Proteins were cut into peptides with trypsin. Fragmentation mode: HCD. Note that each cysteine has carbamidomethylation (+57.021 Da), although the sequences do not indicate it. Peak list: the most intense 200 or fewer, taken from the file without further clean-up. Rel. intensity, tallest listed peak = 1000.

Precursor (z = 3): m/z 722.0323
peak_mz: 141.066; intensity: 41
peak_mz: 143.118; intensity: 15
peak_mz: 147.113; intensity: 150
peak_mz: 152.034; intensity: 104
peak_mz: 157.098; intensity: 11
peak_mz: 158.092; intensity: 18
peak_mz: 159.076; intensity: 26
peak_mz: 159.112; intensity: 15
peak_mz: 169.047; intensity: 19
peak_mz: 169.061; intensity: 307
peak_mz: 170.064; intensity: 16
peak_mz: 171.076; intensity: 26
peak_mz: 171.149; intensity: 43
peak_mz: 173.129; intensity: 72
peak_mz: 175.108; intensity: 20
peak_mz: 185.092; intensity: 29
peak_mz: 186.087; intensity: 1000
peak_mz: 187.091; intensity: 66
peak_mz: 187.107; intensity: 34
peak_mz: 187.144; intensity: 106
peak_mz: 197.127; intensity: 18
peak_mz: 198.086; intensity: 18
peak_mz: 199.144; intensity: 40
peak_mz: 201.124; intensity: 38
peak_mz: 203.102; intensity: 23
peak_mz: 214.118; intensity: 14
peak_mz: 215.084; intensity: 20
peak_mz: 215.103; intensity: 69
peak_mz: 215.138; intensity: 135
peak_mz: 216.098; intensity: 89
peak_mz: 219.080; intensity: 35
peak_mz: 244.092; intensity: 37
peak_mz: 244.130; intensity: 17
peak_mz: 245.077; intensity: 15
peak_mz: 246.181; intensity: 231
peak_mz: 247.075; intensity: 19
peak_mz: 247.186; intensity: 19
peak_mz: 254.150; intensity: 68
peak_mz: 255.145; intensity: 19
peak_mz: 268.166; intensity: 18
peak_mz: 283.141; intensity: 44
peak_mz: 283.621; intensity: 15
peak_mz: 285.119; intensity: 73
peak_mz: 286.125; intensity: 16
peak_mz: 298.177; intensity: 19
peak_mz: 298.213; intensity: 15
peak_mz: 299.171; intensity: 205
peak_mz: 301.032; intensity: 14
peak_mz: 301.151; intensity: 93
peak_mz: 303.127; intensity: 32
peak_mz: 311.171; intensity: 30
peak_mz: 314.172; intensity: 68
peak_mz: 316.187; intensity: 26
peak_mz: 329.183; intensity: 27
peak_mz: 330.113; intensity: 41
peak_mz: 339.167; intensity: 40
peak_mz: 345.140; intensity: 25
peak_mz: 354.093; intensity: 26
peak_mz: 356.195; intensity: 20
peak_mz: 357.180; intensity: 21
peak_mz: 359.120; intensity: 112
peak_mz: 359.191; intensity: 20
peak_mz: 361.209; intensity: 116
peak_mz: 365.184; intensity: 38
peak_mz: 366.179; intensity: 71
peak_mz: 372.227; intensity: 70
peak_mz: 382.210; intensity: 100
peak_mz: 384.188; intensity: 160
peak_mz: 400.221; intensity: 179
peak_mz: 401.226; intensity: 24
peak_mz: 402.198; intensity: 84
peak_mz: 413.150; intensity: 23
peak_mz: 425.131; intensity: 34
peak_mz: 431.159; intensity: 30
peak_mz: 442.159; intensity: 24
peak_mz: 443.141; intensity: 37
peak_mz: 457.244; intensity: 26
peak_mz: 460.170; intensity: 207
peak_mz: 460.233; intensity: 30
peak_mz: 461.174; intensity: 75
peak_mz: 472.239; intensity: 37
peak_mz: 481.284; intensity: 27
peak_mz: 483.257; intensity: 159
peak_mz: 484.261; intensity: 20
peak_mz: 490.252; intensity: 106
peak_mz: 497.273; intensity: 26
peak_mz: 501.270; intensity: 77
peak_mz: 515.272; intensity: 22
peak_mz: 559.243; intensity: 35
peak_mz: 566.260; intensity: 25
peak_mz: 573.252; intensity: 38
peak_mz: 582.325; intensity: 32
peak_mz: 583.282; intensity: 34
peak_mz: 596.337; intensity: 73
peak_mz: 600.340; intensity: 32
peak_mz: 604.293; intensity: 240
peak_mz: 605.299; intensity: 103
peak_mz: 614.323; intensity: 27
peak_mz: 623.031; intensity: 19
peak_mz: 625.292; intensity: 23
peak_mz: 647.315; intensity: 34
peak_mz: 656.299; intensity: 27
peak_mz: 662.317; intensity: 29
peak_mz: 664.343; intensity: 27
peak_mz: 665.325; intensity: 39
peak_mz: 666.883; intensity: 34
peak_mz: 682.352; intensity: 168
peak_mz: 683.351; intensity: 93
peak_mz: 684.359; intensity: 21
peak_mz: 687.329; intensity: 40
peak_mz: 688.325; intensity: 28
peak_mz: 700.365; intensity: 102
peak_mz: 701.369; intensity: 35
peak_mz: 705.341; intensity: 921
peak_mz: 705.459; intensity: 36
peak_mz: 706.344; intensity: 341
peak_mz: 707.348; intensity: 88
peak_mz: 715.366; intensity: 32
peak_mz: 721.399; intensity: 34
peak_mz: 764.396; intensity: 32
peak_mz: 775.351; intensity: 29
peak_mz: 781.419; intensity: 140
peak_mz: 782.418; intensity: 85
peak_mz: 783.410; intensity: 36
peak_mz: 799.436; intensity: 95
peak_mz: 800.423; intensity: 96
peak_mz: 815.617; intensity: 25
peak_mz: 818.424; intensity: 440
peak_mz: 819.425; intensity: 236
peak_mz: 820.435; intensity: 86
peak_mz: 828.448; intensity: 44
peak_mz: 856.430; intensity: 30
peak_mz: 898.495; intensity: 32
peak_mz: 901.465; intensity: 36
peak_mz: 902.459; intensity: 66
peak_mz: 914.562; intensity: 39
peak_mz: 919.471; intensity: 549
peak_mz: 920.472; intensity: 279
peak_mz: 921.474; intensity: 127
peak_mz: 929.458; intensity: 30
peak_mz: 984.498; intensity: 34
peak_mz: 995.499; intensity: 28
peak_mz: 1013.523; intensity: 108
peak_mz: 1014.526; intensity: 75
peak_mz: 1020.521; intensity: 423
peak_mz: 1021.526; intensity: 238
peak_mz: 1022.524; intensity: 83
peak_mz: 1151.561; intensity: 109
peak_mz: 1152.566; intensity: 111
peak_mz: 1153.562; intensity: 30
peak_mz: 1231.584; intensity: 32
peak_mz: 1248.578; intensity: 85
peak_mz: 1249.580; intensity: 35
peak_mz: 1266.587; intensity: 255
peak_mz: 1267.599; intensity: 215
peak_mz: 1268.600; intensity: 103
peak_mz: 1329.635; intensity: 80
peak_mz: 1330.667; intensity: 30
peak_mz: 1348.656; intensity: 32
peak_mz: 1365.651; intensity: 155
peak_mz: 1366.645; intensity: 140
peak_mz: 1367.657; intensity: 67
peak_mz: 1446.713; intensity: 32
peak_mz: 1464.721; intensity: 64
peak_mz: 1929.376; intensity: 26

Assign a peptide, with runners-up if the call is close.
GQLTGGSVVVDMTTITNEDVK
Posterior probability: 0.99

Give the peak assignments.
internal-TG-H2O at 141.07; y1 at 147.11; a2 at 158.09; internal-TG at 159.08; internal-SV-CO at 159.11; b2-NH3 at 169.06; b2-NH3 M+1 at 170.06; internal-VV-CO at 171.15; internal-TT-CO at 175.11; internal-TT-H2O at 185.09; b2 at 186.09; b2 M+1 at 187.09; internal-SV at 187.11; internal-LT-CO at 187.14; internal-LT-H2O at 197.13; internal-TN-H2O at 198.09; internal-VV at 199.14; internal-TT at 203.10; internal-VD at 215.10; internal-LT at 215.14; internal-TN at 216.10; internal-DM-CO at 219.08; internal-NE at 244.09; internal-GSV at 244.13; internal-ED at 245.08; y2 at 246.18; internal-DM at 247.08; y2 M+1 at 247.19; internal-TTI-H2O at 298.18; internal-VVV at 298.21; b3 at 299.17; internal-GGSV at 301.15; internal-ITN-H2O at 311.17; internal-VVD at 314.17; internal-TTI at 316.19; internal-ITN at 329.18; internal-TNE at 345.14; internal-NED at 359.12; y3 at 361.21; a4 at 372.23; b4-H2O at 382.21; b4 at 400.22; b4 M+1 at 401.23; b5 at 457.24; internal-TNED at 460.17; y8++ at 460.23; internal-TNED M+1 at 461.17; y4-H2O at 472.24; y4 at 490.25; b7-H2O at 583.28; y5 at 604.29; y5 M+1 at 605.30; y11-NH3++ at 625.29; b8-H2O at 682.35; b8-H2O M+1 at 683.35; b8-H2O M+2 at 684.36; y6-H2O at 687.33; b8 at 700.37; b8 M+1 at 701.37; y6 at 705.34; y6 M+1 at 706.34; y6 M+2 at 707.35; b9-H2O at 781.42; b9-H2O M+1 at 782.42; b9 at 799.44; y7-H2O at 800.42; y7 at 818.42; y7 M+1 at 819.43; y7 M+2 at 820.44; b10 at 898.50; y8-H2O at 901.47; y8 at 919.47; y8 M+1 at 920.47; y8 M+2 at 921.47; b11 at 1013.52; b11 M+1 at 1014.53; y9 at 1020.52; y9 M+1 at 1021.53; y9 M+2 at 1022.52; y10 at 1151.56; y10 M+1 at 1152.57; y10 M+2 at 1153.56; y11-H2O at 1248.58; y11-H2O M+1 at 1249.58; y11 at 1266.59; y11 M+1 at 1267.60; y11 M+2 at 1268.60; b14-NH3 at 1329.64; y12 at 1365.65; y12 M+1 at 1366.65; y12 M+2 at 1367.66; y13-H2O at 1446.71; y13 at 1464.72

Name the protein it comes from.
YCE I like family protein (Bd2001, Q6MLK7, Bdellovibrio bacteriovorus), residues 60 to 80.